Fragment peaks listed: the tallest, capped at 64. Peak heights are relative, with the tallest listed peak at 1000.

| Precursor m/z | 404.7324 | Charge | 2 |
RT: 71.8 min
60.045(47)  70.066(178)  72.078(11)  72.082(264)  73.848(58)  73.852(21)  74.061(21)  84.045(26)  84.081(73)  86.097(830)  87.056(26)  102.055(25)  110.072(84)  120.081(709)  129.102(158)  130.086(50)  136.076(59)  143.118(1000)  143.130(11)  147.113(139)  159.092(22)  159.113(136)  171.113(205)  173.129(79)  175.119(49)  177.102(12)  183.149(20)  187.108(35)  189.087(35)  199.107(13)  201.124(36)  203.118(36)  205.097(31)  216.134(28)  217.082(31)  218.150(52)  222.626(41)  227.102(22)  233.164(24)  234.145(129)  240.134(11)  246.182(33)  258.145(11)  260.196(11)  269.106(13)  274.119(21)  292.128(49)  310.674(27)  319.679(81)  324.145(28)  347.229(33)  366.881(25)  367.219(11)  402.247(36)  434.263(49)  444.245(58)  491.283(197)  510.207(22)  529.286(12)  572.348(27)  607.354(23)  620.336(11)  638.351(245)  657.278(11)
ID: GLFGSLSK
Confidence: 99%
Molecular formula: C37H61N9O11
Theoretical neutral mass: 807.4491 Da
Error: +1.5 ppm
Cleavages seen: 6 of 7
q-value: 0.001
Source protein: PX domain-containing protein (NEMVEDRAFT_v1g247042, A7SS20)
Organism: Nematostella vectensis
Precursor neutral mass: 807.450 Da
Order not fixed by the main ion series: G1-L2
Labelled peaks:
60.045(47)[S immonium]  70.066(178)[unassigned]  72.078(11)[unassigned]  72.082(264)[unassigned]  73.848(58)[unassigned]  73.852(21)[unassigned]  74.061(21)[unassigned]  84.045(26)[unassigned]  84.081(73)[K-NH3 immonium]  86.097(830)[L/I immonium]  87.056(26)[unassigned]  102.055(25)[unassigned]  110.072(84)[unassigned]  120.081(709)[F immonium]  129.102(158)[y1-H2O]  130.086(50)[y1-NH3]  136.076(59)[unassigned]  143.118(1000)[a2]  143.130(11)[unassigned]  147.113(139)[y1]  159.092(22)[unassigned]  159.113(136)[unassigned]  171.113(205)[b2]  173.129(79)[int SL-CO]  175.119(49)[unassigned]  177.102(12)[int FG-CO]  183.149(20)[unassigned]  187.108(35)[unassigned]  189.087(35)[unassigned]  199.107(13)[unassigned]  201.124(36)[int SL]  203.118(36)[unassigned]  205.097(31)[int FG]  216.134(28)[y2-H2O]  217.082(31)[unassigned]  218.150(52)[unassigned]  222.626(41)[unassigned]  227.102(22)[unassigned]  233.164(24)[unassigned]  234.145(129)[y2]  240.134(11)[int GSL-H2O]  246.182(33)[unassigned]  258.145(11)[int GSL]  260.196(11)[unassigned]  269.106(13)[unassigned]  274.119(21)[int FGS-H2O]  292.128(49)[int FGS]  310.674(27)[y6-H2O++]  319.679(81)[y6++]  324.145(28)[unassigned]  347.229(33)[y3]  366.881(25)[unassigned]  367.219(11)[y7-H2O++]  402.247(36)[unassigned]  434.263(49)[y4]  444.245(58)[unassigned]  491.283(197)[y5]  510.207(22)[unassigned]  529.286(12)[unassigned]  572.348(27)[unassigned]  607.354(23)[unassigned]  620.336(11)[y6-H2O]  638.351(245)[y6]  657.278(11)[unassigned]

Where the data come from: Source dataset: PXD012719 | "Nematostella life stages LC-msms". The sample was sourced from Nematostella vectensis. Peptides were produced with trypsin as the protease. Spectra were recorded on Q Exactive using HCD fragmentation.